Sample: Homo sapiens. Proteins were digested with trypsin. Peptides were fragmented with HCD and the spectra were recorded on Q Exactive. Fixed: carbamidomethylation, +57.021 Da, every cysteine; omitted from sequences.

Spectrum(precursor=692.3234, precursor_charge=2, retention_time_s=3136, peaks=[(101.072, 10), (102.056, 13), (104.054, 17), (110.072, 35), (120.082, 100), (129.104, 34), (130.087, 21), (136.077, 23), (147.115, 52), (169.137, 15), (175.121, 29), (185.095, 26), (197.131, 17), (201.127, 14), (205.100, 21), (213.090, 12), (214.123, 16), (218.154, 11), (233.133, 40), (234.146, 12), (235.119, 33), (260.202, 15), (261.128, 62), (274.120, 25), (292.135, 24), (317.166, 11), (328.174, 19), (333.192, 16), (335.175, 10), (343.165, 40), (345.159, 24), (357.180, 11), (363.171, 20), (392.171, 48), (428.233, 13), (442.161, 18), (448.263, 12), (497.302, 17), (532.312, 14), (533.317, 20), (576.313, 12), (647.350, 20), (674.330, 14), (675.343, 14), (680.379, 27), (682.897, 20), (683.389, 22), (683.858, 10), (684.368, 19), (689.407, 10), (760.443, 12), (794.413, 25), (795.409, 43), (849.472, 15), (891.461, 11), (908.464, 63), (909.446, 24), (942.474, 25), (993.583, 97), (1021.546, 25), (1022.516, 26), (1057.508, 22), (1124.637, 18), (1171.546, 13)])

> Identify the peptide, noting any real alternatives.
DPNDFDFTVTGR, almost certain, 99%

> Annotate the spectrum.
120.082: F immonium
175.121: y1+
185.095: a2+
213.090: b2+
333.192: y3+
442.161: b4+
680.379: y6+
795.409: y7+
942.474: y8+
1057.508: y9+
1171.546: y10+